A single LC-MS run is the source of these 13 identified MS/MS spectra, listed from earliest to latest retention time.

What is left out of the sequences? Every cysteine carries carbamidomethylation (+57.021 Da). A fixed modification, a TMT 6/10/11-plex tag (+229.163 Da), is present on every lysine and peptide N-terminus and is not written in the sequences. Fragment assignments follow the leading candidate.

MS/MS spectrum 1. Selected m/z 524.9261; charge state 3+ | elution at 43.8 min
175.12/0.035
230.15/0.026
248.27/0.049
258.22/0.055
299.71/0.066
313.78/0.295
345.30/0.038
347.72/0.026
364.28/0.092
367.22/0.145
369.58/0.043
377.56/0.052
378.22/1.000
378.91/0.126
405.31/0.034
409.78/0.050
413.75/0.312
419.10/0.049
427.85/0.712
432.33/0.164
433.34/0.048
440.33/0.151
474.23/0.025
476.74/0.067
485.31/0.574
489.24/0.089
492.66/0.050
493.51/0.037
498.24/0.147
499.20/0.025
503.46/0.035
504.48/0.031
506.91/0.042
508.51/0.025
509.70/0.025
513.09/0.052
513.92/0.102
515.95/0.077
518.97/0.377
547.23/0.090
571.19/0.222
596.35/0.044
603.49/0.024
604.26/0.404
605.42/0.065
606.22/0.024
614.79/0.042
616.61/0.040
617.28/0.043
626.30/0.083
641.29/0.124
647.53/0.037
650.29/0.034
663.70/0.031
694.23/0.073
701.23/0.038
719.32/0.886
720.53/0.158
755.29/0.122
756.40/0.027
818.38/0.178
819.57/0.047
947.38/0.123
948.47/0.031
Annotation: y1 = 175.12, y3 = 345.30, y4 = 432.33, y5 = 547.23, y6 = 604.26, y7 = 719.32, y8 = 818.38, y8(2+) = 409.78, y9 = 947.38, y9(2+) = 474.23, b1 = 367.22, b2 = 498.24, b3 = 626.30, b3(2+) = 313.78, b4 = 755.29, b4(2+) = 378.22, b5(2+) = 427.85, b6(2+) = 485.31, b7(2+) = 513.92, b8(2+) = 571.19, b9(2+) = 614.79, b10(2+) = 650.29, b10-H2O(2+) = 641.29, precursor-H2O(3+) = 518.97, y4 13C = 433.34, b2 13C = 499.20, y6 13C = 605.42, b4 13C = 756.40, y8 13C = 819.57, y9 13C = 948.47
Peptide candidates:
1. HMQEVDGDSAVR (confidence 0.99)
Chemical formula: C61[13C]4H106N19[15N]O23S | Theoretical neutral mass: 1571.7565 Da | Intensity explained: 75% | Source protein: Lupus brain antigen (PAPYR_5021, A0ABQ8UKL9) | Species: Paratrimastix pyriformis | Neutral mass: 1571.756 Da

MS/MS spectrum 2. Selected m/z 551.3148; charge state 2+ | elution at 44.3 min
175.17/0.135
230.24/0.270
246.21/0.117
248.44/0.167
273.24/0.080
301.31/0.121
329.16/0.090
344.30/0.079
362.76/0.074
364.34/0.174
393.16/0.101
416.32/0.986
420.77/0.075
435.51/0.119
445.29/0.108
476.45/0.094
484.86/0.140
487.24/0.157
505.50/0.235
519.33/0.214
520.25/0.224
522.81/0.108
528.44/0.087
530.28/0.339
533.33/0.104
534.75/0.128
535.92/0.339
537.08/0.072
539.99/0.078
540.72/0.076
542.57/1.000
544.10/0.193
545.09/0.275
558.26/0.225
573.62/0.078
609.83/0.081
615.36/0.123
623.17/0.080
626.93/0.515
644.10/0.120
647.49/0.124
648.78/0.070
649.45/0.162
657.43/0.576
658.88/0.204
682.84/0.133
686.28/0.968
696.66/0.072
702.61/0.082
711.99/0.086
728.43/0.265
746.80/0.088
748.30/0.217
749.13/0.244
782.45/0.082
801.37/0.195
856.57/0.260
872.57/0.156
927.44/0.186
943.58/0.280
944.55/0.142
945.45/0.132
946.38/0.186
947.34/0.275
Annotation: y1 = 175.17, y2 = 246.21, y4 = 445.29, y5 = 544.10, y6 = 615.36, y7 = 686.28, y8 = 801.37, b1 = 301.31, b2 = 416.32, b3 = 487.24, b4 = 558.26, b5 = 657.43, b6 = 728.43, b7 = 856.57, b8 = 927.44, a1 = 273.24, precursor-H2O(2+) = 542.57
Peptide candidates:
1. ADAAVAQAR (confidence 0.99)
Chemical formula: C43[13C]4H81N14[15N]O15 | Theoretical neutral mass: 1100.6141 Da | Intensity explained: 44% | Source protein: Uncharacterized protein (PAPYR_629, A0ABQ8UZ27) | Species: Paratrimastix pyriformis | Neutral mass: 1100.615 Da

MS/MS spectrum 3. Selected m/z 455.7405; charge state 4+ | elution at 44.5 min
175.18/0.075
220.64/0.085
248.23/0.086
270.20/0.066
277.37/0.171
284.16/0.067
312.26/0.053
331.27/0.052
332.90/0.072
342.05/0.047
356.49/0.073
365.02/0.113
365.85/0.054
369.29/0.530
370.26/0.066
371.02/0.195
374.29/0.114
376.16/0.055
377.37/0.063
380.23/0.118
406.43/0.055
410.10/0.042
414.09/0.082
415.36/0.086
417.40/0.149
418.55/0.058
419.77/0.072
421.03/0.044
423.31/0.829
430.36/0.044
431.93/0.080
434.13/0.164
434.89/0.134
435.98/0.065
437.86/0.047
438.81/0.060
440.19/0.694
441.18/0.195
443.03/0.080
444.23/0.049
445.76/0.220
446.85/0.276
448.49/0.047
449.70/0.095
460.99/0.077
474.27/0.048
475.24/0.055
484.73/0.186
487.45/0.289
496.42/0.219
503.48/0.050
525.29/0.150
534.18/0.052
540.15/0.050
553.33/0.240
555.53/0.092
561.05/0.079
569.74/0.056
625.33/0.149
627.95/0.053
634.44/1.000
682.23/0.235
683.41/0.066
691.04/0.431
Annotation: y1 = 175.18, y2 = 312.26, y3 = 369.29, y4 = 440.19, y4(2+) = 220.64, y5 = 553.33, y6 = 682.23, y7(2+) = 415.36, b2 = 430.36, b6(2+) = 445.76, b7(2+) = 496.42, b9(2+) = 634.44, b9(3+) = 423.31, b10(2+) = 691.04, b11(3+) = 484.73, b7-H2O(2+) = 487.45, b9-H2O(2+) = 625.33, y5(2+) or y7(3+) = 277.37, y3 13C = 370.26, y4 13C = 441.18, y6 13C = 683.41
Peptide candidates:
1. VTHGEHTFELAGHR (confidence 0.99)
Chemical formula: C77[13C]4H123N24[15N]O23 | Theoretical neutral mass: 1818.9328 Da | Intensity explained: 62% | Source protein: rRNA metabolism protein (PAPYR_4666, A0ABQ8UPC4) | Species: Paratrimastix pyriformis | Neutral mass: 1818.933 Da

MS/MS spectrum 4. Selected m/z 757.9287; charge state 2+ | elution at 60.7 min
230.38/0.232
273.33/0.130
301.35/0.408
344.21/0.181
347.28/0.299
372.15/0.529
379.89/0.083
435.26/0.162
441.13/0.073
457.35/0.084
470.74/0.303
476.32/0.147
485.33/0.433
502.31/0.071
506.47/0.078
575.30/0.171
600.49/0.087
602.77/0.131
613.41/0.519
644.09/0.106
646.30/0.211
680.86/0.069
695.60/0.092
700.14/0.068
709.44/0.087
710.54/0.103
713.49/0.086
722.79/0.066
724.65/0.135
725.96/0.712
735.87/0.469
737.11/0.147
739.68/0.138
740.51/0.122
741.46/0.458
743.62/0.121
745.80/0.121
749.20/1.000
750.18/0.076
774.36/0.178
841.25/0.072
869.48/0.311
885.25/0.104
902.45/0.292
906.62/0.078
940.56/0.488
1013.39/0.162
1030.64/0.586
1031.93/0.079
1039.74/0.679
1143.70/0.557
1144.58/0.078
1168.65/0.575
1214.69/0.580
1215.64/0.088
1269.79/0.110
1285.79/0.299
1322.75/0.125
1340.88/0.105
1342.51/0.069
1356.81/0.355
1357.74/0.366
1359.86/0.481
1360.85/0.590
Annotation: y3 = 347.28, y4 = 476.32, y5 = 575.30, y6 = 646.30, y7 = 774.36, y8 = 902.45, y9 = 1030.64, y10 = 1143.70, y11 = 1214.69, b1 = 301.35, b2 = 372.15, b3 = 485.33, b4 = 613.41, b5 = 741.46, b6 = 869.48, b7 = 940.56, b8 = 1039.74, b9 = 1168.65, b10 = 1269.79, b11 = 1340.88, b11-H2O = 1322.75, a1 = 273.33, a2 = 344.21, a3 = 457.35, a5 = 713.49, precursor-H2O(2+) = 749.20, y10 13C = 1144.58, y11 13C = 1215.64
Peptide candidates:
1. AALQQQAVETAR (confidence 0.99)
Chemical formula: C61[13C]4H112N19[15N]O21 | Theoretical neutral mass: 1513.8415 Da | Intensity explained: 59% | Source protein: Uncharacterized protein (PAPYR_2505, A0ABQ8URH6) | Species: Paratrimastix pyriformis | Neutral mass: 1513.843 Da

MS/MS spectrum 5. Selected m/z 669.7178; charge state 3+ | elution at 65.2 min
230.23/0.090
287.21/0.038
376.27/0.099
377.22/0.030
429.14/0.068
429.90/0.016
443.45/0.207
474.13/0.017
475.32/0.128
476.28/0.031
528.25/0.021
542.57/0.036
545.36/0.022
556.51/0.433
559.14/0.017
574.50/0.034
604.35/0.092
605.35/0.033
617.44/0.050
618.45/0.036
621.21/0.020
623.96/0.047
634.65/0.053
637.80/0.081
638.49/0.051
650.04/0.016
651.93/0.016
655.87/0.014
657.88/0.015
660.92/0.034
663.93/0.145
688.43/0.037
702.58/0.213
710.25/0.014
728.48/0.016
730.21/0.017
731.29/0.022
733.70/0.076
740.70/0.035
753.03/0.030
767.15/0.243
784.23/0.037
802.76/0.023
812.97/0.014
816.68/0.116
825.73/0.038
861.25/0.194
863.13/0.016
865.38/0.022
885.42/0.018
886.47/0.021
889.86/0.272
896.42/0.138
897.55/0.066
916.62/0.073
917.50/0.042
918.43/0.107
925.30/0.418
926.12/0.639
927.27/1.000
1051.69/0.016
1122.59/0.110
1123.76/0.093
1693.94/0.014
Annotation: y1 = 376.27, y2 = 475.32, y3 = 604.35, y5 = 896.42, y7 = 1122.59, y8(2+) = 740.70, y9(2+) = 784.23, y11(2+) = 861.25, y11(3+) = 574.50, b1 = 287.21, b4 = 528.25, b5(2+) = 443.45, b7(2+) = 556.51, b8(2+) = 637.80, b9(2+) = 702.58, b10(2+) = 767.15, b11(2+) = 816.68, precursor-H2O(3+) = 663.93, y1 13C = 377.22, y2 13C = 476.28, y3 13C = 605.35, y5 13C = 897.55, y7 13C = 1123.76
Peptide candidates:
1. GPGSKPEYEEVK (confidence 0.99)
Chemical formula: C82[13C]12H150N17[15N]3O27 | Theoretical neutral mass: 2006.1293 Da | Intensity explained: 42% | Source protein: Dynein heavy chain 2 (PAPYR_7518, A0ABQ8UCZ1) | Species: Paratrimastix pyriformis | Neutral mass: 2006.132 Da

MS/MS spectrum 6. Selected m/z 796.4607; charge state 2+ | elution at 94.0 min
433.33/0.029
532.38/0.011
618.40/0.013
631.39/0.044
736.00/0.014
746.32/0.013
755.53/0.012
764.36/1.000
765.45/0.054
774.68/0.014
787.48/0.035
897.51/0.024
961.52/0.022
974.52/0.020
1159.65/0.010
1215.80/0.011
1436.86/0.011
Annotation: y2 = 433.33, y3 = 532.38, y4 = 631.39, b3 = 618.40, b6 = 961.52, b8 = 1159.65, precursor-H2O(2+) = 787.48
Peptide candidates:
1. M(ox)QIEVDVVGK (confidence 0.90)
Chemical formula: C64[13C]8H124N14[15N]2O21S | Theoretical neutral mass: 1590.9057 Da | Intensity explained: 12% | Source protein: YgeY family selenium metabolism-linked hydrolase (PAPYR_7431, A0ABQ8UGZ3) | Species: Paratrimastix pyriformis | Neutral mass: 1590.907 Da

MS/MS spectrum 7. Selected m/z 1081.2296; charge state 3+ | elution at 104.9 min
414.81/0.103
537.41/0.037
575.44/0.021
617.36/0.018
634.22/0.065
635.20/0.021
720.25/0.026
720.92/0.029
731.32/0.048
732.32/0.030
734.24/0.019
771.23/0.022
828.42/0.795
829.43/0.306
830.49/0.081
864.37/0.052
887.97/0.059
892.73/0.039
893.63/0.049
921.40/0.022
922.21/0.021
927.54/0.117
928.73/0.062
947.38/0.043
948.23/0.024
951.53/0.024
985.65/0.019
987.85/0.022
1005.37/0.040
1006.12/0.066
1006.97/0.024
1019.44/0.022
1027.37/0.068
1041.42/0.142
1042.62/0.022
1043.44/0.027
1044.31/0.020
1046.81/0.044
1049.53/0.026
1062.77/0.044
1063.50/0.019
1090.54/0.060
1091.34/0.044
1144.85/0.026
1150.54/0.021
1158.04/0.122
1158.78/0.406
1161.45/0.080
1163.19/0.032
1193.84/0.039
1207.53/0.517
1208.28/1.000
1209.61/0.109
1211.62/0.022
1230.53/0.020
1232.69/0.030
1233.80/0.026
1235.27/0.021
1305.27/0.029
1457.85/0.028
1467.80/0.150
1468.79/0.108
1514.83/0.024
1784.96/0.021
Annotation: y5 = 537.41, y6 = 634.22, y7 = 731.32, y8 = 828.42, y8(2+) = 414.81, y9 = 927.54, y10 = 1090.54, y12 = 1232.69, y14 = 1457.85, y15 = 1514.83, y17(2+) = 887.97, b6 = 921.40, b11 = 1467.80, b13(2+) = 864.37, b14 = 1784.96, b16(2+) = 1005.37, b17(2+) = 1041.42, b19(2+) = 1158.04, b20(2+) = 1207.53, b9-NH3 = 1230.53, y11 or y22(2+) = 1161.45, y6 13C = 635.20, y7 13C = 732.32, y8 13C = 829.43, y9 13C = 928.73, y12 13C = 1233.80, b11 13C = 1468.79
Peptide candidates:
1. FRPAGYPQTGYPYGPQAAYVPPPPPPAR (confidence 0.90)
Chemical formula: C152[13C]4H222N37[15N]O38 | Theoretical neutral mass: 3240.6712 Da | Intensity explained: 54% | Source protein: Heat shock 70 kDa protein 14 (PAPYR_6858, A0ABQ8UEE5) | Species: Paratrimastix pyriformis | Neutral mass: 3240.667 Da

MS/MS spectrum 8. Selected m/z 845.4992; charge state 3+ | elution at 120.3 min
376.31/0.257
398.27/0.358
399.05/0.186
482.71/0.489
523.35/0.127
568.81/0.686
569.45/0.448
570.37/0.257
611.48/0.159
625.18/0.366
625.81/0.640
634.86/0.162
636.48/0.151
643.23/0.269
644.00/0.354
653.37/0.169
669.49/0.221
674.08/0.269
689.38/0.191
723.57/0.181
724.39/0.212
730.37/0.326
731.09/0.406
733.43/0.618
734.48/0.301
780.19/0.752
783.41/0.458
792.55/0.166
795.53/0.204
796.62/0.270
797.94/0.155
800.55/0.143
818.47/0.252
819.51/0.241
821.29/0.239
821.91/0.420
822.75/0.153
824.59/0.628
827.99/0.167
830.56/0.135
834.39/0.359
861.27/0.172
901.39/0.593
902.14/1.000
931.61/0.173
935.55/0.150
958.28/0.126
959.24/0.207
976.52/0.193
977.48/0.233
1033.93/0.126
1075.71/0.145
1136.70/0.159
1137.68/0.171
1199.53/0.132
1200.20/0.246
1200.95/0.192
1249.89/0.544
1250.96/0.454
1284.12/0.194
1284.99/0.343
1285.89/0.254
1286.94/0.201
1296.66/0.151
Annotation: y1 = 376.31, y2 = 523.35, y3 = 636.48, y4 = 733.43, y6 = 976.52, y7 = 1075.71, y16(2+) = 977.48, b7(2+) = 482.71, b9 = 1136.70, b9(2+) = 568.81, b10 = 1249.89, b10(2+) = 625.81, b11(2+) = 674.08, b12(2+) = 730.37, b13(2+) = 780.19, b15(2+) = 901.39, y5-NH3 = 830.56, y4 13C = 734.48, b10 13C = 1250.96
Peptide candidates:
1. VRPVPVSGDIPLVENPLM(ox)K (confidence 0.99)
Chemical formula: C109[13C]8H198N26[15N]2O31S | Theoretical neutral mass: 2533.4708 Da | Intensity explained: 38% | Source protein: GntP family permease (PAPYR_10016, A0ABQ8U6Y8) | Species: Paratrimastix pyriformis | Neutral mass: 2533.476 Da

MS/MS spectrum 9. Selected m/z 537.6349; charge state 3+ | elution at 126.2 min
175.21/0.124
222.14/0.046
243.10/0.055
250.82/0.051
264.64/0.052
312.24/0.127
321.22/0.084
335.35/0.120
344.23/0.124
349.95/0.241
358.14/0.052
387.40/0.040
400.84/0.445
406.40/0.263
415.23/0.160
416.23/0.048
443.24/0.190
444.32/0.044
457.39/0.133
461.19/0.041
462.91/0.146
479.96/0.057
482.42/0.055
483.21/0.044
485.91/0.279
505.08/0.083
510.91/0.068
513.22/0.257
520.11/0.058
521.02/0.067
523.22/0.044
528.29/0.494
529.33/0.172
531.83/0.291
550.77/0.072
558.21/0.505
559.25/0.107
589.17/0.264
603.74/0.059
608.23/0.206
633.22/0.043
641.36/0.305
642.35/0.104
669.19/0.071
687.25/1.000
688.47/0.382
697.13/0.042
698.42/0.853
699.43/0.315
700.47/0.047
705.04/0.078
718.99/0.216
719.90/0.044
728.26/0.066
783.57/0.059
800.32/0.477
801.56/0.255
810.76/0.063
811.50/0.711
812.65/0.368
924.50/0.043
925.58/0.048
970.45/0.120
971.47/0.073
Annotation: y1 = 175.21, y2 = 312.24, y3 = 443.24, y3(2+) = 222.14, y4 = 558.21, y5 = 687.25, y6 = 800.32, y6(2+) = 400.84, y7(2+) = 457.39, y8 = 970.45, y8(2+) = 485.91, b2 = 415.23, b3 = 528.29, b4 = 641.36, b4(2+) = 321.22, b5 = 698.42, b6 = 811.50, b6(2+) = 406.40, b7 = 924.50, b7(2+) = 462.91, b11(2+) = 718.99, y5-H2O = 669.19, b1 or y5(2+) = 344.23, precursor-H2O(3+) = 531.83, b2 13C = 416.23, y3 13C = 444.32, b3 13C = 529.33, y4 13C = 559.25, b4 13C = 642.35, b5 13C = 699.43, b6 13C = 812.65, y8 13C = 971.47
Peptide candidates:
1. NAILGLLEDMHR (confidence 0.99)
Chemical formula: C67[13C]4H120N19[15N]O20S | Theoretical neutral mass: 1609.8813 Da | Intensity explained: 73% | Source protein: Calponin-homology (CH) domain-containing protein (PAPYR_3192, A0ABQ8UUY8) | Species: Paratrimastix pyriformis | Neutral mass: 1609.883 Da

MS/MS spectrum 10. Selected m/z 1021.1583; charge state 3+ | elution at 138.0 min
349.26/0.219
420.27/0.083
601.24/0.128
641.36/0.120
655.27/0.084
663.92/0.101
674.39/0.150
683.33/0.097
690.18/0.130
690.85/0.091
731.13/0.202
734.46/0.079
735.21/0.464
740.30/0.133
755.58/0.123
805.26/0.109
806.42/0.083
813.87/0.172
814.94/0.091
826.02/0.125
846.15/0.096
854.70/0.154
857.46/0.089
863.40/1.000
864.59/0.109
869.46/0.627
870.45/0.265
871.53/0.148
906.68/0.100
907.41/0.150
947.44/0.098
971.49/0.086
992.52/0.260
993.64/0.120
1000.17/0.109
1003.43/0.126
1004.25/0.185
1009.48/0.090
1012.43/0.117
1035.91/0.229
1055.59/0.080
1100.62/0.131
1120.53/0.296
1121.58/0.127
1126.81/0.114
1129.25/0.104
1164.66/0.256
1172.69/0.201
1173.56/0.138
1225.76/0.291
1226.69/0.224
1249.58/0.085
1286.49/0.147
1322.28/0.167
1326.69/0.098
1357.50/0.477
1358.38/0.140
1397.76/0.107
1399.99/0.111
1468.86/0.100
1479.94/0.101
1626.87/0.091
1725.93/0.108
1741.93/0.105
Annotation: y3 = 349.26, y4 = 420.27, y8 = 806.42, y9 = 863.40, y10 = 992.52, y12 = 1120.53, y13 = 1249.58, y21(2+) = 1004.25, b8 = 1055.59, b10 = 1225.76, b11 = 1326.69, b12 = 1397.76, b13 = 1468.86, b15 = 1741.93, b17(2+) = 971.49, b18(2+) = 1000.17, b19(2+) = 1035.91, b26(2+) = 1357.50, y7 or b13(2+) = 735.21, y9 13C = 864.59, y10 13C = 993.64, y12 13C = 1121.58, b10 13C = 1226.69
Peptide candidates:
1. VSGQPEDLAVTAACLAEGAEGADEAASSR (confidence 0.99)
Chemical formula: C122[13C]4H206N35[15N]O50S | Theoretical neutral mass: 3060.4509 Da | Intensity explained: 46% | Neutral mass: 3060.453 Da

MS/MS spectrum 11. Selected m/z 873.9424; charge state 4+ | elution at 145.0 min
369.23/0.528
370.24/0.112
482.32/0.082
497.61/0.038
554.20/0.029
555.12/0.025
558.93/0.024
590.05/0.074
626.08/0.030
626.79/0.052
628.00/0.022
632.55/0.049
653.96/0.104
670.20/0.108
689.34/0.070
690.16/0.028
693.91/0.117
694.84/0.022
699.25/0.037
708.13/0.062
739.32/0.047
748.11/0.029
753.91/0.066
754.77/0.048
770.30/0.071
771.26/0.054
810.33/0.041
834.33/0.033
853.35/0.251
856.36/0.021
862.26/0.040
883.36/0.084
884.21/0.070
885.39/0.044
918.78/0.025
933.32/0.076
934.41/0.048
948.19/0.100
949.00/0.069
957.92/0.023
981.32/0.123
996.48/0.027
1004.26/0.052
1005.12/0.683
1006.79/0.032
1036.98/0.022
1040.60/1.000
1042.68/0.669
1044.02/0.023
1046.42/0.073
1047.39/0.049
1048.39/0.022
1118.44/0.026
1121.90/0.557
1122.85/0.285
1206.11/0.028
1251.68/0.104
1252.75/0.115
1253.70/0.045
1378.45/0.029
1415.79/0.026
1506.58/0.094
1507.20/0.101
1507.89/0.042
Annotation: y3 = 369.23, y4 = 482.32, y7 = 739.32, y9 = 996.48, y12 = 1251.68, b10(2+) = 653.96, b11(2+) = 689.34, b12(2+) = 753.91, b14(2+) = 883.36, b15(2+) = 948.19, b18(2+) = 1121.90, b26(2+) = 1506.58, y3 13C = 370.24
Peptide candidates:
1. VNHDAIDLAQAECVELAYPASWADAALPPR (confidence 0.99)
Chemical formula: C152[13C]4H239N40[15N]O48S | Theoretical neutral mass: 3491.7346 Da | Intensity explained: 28% | Source protein: Pyruvate:ferredoxin oxidoreductase (PAPYR_5359, A0ABQ8UHW7) | Species: Paratrimastix pyriformis | Neutral mass: 3491.740 Da

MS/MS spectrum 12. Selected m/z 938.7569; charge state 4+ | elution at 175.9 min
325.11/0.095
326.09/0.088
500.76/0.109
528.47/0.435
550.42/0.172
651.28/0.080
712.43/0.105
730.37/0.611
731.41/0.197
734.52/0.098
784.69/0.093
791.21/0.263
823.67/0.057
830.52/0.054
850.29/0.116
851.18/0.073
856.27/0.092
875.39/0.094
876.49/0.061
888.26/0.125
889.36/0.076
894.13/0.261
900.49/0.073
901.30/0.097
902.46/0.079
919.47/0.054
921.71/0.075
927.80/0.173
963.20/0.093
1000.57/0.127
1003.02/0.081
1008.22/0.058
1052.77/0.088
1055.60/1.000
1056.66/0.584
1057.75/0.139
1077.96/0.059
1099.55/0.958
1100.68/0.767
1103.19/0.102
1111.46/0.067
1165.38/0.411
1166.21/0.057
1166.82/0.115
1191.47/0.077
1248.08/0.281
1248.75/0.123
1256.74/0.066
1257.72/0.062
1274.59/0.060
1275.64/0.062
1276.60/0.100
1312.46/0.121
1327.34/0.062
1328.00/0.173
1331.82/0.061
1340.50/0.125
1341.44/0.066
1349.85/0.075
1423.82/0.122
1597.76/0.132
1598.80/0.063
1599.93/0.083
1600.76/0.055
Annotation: y4 = 730.37, y7 = 1055.60, y7(2+) = 528.47, y17(2+) = 1052.77, y19(2+) = 1165.38, y22(2+) = 1327.34, b6 = 1000.57, b6(2+) = 500.76, b7 = 1099.55, b7(2+) = 550.42, b10 = 1423.82, b22-H2O(2+) = 1340.50, y4-H2O or b10(2+) = 712.43, y4 13C = 731.41, y7 13C = 1056.66, b7 13C = 1100.68
Peptide candidates:
1. LEWDQVVPLNPQTPGFVAFESLPEVPQEK (confidence 0.90)
Chemical formula: C169[13C]8H269N37[15N]2O50 | Theoretical neutral mass: 3750.9915 Da | Intensity explained: 55% | Source protein: UTP--glucose-1-phosphate uridylyltransferase (PAPYR_4416, A0ABQ8UMH6) | Species: Paratrimastix pyriformis | Neutral mass: 3750.998 Da

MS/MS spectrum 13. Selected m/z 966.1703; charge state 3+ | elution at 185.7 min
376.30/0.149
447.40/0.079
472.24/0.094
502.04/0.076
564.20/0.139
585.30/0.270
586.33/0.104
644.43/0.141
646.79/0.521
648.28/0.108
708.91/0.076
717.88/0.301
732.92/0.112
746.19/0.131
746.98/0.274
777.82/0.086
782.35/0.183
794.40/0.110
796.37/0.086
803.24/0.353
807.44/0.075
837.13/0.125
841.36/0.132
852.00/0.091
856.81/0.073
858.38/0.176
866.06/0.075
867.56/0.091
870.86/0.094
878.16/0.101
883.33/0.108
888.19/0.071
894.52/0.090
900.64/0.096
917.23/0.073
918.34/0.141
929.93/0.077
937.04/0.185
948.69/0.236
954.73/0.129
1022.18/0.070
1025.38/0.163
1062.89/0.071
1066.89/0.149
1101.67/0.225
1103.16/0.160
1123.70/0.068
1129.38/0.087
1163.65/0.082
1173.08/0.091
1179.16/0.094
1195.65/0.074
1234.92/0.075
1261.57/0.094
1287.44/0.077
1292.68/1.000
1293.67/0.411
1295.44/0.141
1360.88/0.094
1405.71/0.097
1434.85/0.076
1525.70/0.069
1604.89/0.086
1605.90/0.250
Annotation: y1 = 376.30, y3 = 564.20, y6 = 1025.38, y9 = 1292.68, y9(2+) = 646.79, y10 = 1405.71, b2 = 472.24, b3 = 585.30, b6 = 883.33, b7 = 954.73, b8 = 1101.67, b10 = 1434.85, b10(2+) = 717.88, b12 = 1604.89, b12(2+) = 803.24, b10-H2O(2+) = 708.91, b5 or y12-H2O(2+) = 796.37, b3 13C = 586.33, y9 13C = 1293.67
Peptide candidates:
1. EIIPNSAFWFGLPGLCWDGMK (confidence 0.99)
Chemical formula: C131[13C]8H204N28[15N]2O33S2 | Theoretical neutral mass: 2895.4858 Da | Intensity explained: 47% | Source protein: Autophagy-related protein 27 (PAPYR_4120, A0ABQ8UKJ7) | Species: Paratrimastix pyriformis | Neutral mass: 2895.489 Da

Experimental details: Organism(s): Paratrimastix pyriformis. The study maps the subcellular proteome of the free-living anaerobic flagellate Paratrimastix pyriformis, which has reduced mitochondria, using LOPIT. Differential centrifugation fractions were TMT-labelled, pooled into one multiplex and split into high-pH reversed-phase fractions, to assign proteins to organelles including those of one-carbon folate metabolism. Sample details: material: cells; tmt channels: differential centrifugation subcellular fractions (LOPIT). Enzyme used for proteolysis: trypsin. The measurements used Orbitrap Fusion as the mass spectrometer and CID for fragmentation. Fragments were measured at unit resolution, so match them within 0.5 m/z.